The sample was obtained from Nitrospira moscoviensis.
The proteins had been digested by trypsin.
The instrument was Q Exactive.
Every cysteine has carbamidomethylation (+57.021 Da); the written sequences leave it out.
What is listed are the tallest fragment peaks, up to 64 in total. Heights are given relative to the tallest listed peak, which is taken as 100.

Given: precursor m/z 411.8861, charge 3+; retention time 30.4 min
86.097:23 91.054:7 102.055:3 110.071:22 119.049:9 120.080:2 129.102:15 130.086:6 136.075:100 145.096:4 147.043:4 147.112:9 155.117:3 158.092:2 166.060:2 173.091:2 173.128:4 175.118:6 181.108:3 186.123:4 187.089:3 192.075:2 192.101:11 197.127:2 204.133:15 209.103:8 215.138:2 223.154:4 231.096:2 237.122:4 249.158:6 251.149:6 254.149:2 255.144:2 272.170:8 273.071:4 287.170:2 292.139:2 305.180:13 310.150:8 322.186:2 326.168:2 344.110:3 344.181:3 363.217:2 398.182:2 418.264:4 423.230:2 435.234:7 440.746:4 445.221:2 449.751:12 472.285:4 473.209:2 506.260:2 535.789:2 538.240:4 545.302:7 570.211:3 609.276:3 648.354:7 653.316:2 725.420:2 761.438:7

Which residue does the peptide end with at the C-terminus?
Lysine (K).

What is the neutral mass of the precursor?
(m/z − 1.00728) × 3 = 1232.636 Da.

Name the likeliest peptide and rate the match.
YTAHLTEITGK 99%

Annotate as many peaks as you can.
| m/z | ion |
|---|---|
| 86.10 | imm(L/I) |
| 102.06 | imm(E) |
| 110.07 | imm(H) |
| 129.10 | y1-H2O |
| 130.09 | y1-NH3 |
| 136.08 | imm(Y) |
| 145.10 | TA-CO internal |
| 147.11 | y1 |
| 173.09 | TA internal |
| 181.11 | AH-CO internal |
| 186.12 | y2-H2O |
| 197.13 | LT-H2O internal |
| 204.13 | y2 |
| 209.10 | AH internal |
| 215.14 | LT internal |
| 223.15 | HL-CO internal |
| 231.10 | TE internal |
| 237.12 | a2 |
| 251.15 | HL internal |
| 287.17 | y3-H2O |
| 292.14 | TAH-H2O internal |
| 305.18 | y3 |
| 310.15 | TAH internal |
| 322.19 | AHL internal |
| 326.17 | LTE-H2O internal |
| 344.18 | LTE internal |
| 418.26 | y4 |
| 423.23 | TAHL internal |
| 440.75 | y8-H2O^2 |
| 445.22 | a4 |
| 449.75 | y8^2 |
| 473.21 | b4 |
| 535.79 | y10^2 |
| 648.35 | y6 |
| 761.44 | y7 |

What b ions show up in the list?
b4.

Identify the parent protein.
Thiopurine S-methyltransferase (tpm, A0A0K2GB89), residues 137 to 147.

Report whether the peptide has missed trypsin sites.
It has none.

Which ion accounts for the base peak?
That peak, m/z 136.075, is imm(Y): the immonium ion of tyrosine.